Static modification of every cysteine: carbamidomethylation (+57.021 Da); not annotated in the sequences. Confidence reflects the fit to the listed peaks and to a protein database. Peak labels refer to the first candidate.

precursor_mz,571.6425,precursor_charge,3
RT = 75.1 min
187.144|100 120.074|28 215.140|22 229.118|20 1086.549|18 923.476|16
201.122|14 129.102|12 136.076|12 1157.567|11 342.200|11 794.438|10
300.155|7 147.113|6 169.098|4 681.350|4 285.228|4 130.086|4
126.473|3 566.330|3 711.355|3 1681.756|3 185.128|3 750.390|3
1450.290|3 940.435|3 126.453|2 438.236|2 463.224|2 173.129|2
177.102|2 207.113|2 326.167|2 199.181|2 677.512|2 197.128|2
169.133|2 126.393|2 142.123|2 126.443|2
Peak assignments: y1+ at 147.113 | y4+ at 438.236 | y5+ at 566.330 | y6+ at 681.350 | y7+ at 794.438 | y8+ at 923.476 | y9+ at 1086.549 | y10+ at 1157.567 | b2+ at 215.140 | y1-H2O+ at 129.102 | y1-NH3+ at 130.086 | b2-H2O+ at 197.128 | a2+ at 187.144 | internal LA at 185.128 | internal LD-CO at 201.122 | internal LD at 229.118 | internal DLA at 300.155 | internal LLD at 342.200 | immonium Y at 136.076
Possible sequences:
#1 TLLDLAYELDKAGYK (prob. 0.99)
Modified residues: none | Calculated mass: 1711.9033 Da | Precursor mass error: +1.4 ppm | Protein: Ankyrin repeat protein (SMACR_04900, A0A8S8ZRJ0) | Location: 787-801 | Protein's organism: Sordaria macrospora | Residues the ladder does not order: T1-L2, L3-L5, A12-Y14

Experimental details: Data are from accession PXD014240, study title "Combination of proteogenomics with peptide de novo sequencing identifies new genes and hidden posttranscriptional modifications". The sample was obtained from Sordaria macrospora. Recorded for this sample: strain: R19027 (wild type); genotype: wild type; genome: PRJNA391581; material: mycelium; time: 7 days; medium: BMM liquid medium; method: trypsin digestion, pH 8. Peptides were generated by digestion with trypsin.